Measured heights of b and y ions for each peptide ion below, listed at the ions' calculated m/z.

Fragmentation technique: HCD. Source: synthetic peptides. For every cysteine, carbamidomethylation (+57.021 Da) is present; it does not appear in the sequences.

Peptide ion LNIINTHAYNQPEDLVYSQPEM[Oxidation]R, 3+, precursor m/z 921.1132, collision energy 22
175.119 3 y1+
228.134 14 b2+
322.154 4 y2+
341.218 12 b3+
454.302 3 b4+
463.705 8 y7++
513.240 3 y8++
548.250 81 y4+
577.801 2 b10++
641.831 17 b11++
676.308 21 y5+
690.357 2 b12++
740.343 30 y12++
754.878 5 b13++
763.340 49 y6+
804.372 10 y13++
812.392 58 b14++
868.934 46 b15++
877.489 3 b8+
918.468 39 b16++
926.404 100 y7+
1000.000 9 b17++
1025.472 28 y8+
1040.552 6 b9+
1043.516 7 b18++
1107.545 4 b19++
1138.556 5 y9+
1154.595 9 b10+
1211.061 4 y20++
1253.583 6 y10+
1267.603 3 y21++
1282.654 35 b11+
1382.626 3 y11+
1479.678 8 y12+
1623.776 2 b14+
1736.860 2 b15+

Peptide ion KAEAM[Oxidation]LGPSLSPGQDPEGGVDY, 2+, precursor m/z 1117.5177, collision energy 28
182.081 3 y1+
200.139 2 b2+
297.108 17 y2+
329.182 4 b3+
396.177 3 y3+
400.219 6 b4+
453.198 2 y4+
510.219 10 y5+
547.254 11 b5+
639.262 2 y6+
660.339 33 b6+
717.360 26 b7+
736.315 100 y7+
749.864 5 b15++
814.413 3 b8+
851.342 20 y8+
862.912 5 b17++
891.422 5 b18++
901.445 11 b9+
919.933 19 b19++
969.467 13 b20++
979.400 2 y9+
1014.529 51 b10+
1026.981 6 b21++
1036.422 3 y10+
1101.561 96 b11+
1133.475 86 y11+
1198.614 2 b12+
1220.507 24 y12+
1255.635 3 b13+
1333.591 1 y13+
1383.694 8 b14+
1498.721 5 b15+

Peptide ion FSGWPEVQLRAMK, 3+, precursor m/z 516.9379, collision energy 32
147.113 5 y1+
235.108 9 b2+
278.153 1 y2+
292.129 2 b3+
349.190 1 y3+
373.721 1 y6++
423.255 3 y7++
478.208 2 b4+
487.776 3 y8++
505.292 4 y4+
536.303 100 y9++
618.376 6 y5+
629.342 4 y10++
657.853 10 y11++
701.369 13 y12++
746.434 11 y6+
845.503 14 y7+
974.545 9 y8+
1071.598 22 y9+

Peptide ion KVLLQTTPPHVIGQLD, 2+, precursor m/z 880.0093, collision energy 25
228.171 5 b2+
247.129 8 y2+
341.255 14 b3+
375.187 6 y3+
432.209 13 y4+
454.339 18 b4+
545.293 25 y5+
558.332 29 b10++
582.397 16 b5+
607.866 39 b11++
644.361 9 y6+
664.408 44 b12++
683.445 9 b6+
692.919 15 b13++
756.948 100 b14++
781.420 7 y7+
784.493 61 b7+
813.490 94 b15++
878.473 6 y8+
975.526 94 y9+
1076.573 18 y10+
1115.657 10 b10+
1177.621 16 y11+
1214.726 24 b11+
1305.680 10 y12+
1327.810 11 b12+
1384.831 3 b13+
1418.764 4 y13+
1531.848 4 y14+

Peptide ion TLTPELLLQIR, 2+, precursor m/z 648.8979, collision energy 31
175.119 8 y1+
215.139 62 b2+
288.203 5 y2+
316.187 26 b3+
416.262 7 y3+
491.308 75 y8++
529.346 15 y4+
541.832 38 y9++
642.430 16 y5+
755.514 25 y6+
884.556 14 y7+
981.609 100 y8+
1082.657 27 y9+

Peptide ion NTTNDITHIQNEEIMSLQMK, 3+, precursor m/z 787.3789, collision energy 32
147.113 20 y1+
216.098 88 b2+
278.153 50 y2+
317.146 5 b3+
406.212 33 y3+
519.296 24 y4+
569.778 4 b10++
606.328 70 y5+
737.368 100 y6+
755.842 4 b13++
800.895 32 y13++
850.453 51 y7+
851.419 36 y14++
897.406 6 b8+
907.961 16 y15++
965.474 23 y16++
977.962 4 b17++
979.495 35 y8+
1010.490 10 b9+
1022.496 26 y17++
1073.019 50 y18++
1108.538 17 y9+
1138.549 7 b10+
1222.581 29 y10+
1350.639 30 y11+
1381.634 4 b12+
1463.723 17 y12+
1600.782 6 y13+
1701.830 5 y14+